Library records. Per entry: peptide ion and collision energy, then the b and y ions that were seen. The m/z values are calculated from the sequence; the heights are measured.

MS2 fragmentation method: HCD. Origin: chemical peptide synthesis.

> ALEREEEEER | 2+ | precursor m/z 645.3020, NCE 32
(175.1190, 500)(y1) (185.1284, 150)(b2) (304.1616, 999)(y2) (314.1711, 20)(b3) (433.2041, 190)(y3)
(470.2722, 70)(b4) (488.7202, 370)(y7^2) (493.7249, 20)(b8^2) (553.2415, 40)(y8^2) (562.2467, 140)(y4)
(599.3148, 50)(b5) (691.2893, 100)(y5) (728.3574, 180)(b6) (820.3319, 170)(y6) (857.4000, 200)(b7)
(986.4425, 659)(b8) (1115.4851, 300)(b9)

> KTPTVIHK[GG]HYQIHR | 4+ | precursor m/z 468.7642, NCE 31
(156.5926, 10)(y2^2) (175.1190, 140)(y1) (230.1499, 40)(b2) (312.1779, 80)(y2) (358.6956, 70)(y5^2)
(411.5514, 50)(y8^3) (425.2619, 120)(y3) (427.2250, 40)(y6^2) (428.2504, 20)(b4) (440.5788, 10)(b10^3)
(449.2461, 40)(y9^3) (482.2689, 30)(y10^3) (515.9514, 60)(y11^3) (527.3188, 30)(b5) (548.2939, 999)(y7^2)
(553.3205, 110)(y4) (566.6460, 20)(b13^3) (581.9849, 170)(y13^3) (616.8234, 360)(y8^2) (673.3654, 230)(y9^2)
(716.3839, 100)(y5) (722.8997, 240)(y10^2) (773.4235, 340)(y11^2) (821.9499, 30)(y12^2) (853.4427, 80)(y6)
(1095.5807, 20)(y7)

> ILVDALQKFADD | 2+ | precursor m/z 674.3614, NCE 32
(134.0448, 150)(y1) (227.1754, 999)(b2) (249.0717, 220)(y2) (441.2708, 90)(b4) (512.3079, 110)(b5)
(595.2722, 350)(y5) (723.3308, 210)(y6) (753.4505, 60)(b7) (836.4149, 140)(y7) (907.4520, 230)(y8)
(1022.4789, 400)(y9) (1028.6139, 90)(b9) (1121.5474, 330)(y10)

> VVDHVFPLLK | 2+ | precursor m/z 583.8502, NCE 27
(147.1128, 708)(y1) (199.1441, 208)(b2) (260.1969, 291)(y2) (314.1711, 83)(b3) (397.7134, 83)(b7^2)
(427.2683, 500)(y7^2) (451.2299, 250)(b4) (470.3337, 333)(y4) (484.7818, 999)(y8^2) (534.3160, 416)(y9^2)
(550.2984, 416)(b5) (617.4021, 458)(y5) (697.3668, 416)(b6) (716.4705, 333)(y6) (853.5294, 166)(y7)
(907.5036, 458)(b8) (968.5564, 541)(y8) (1020.5877, 291)(b9) (1067.6248, 83)(y9)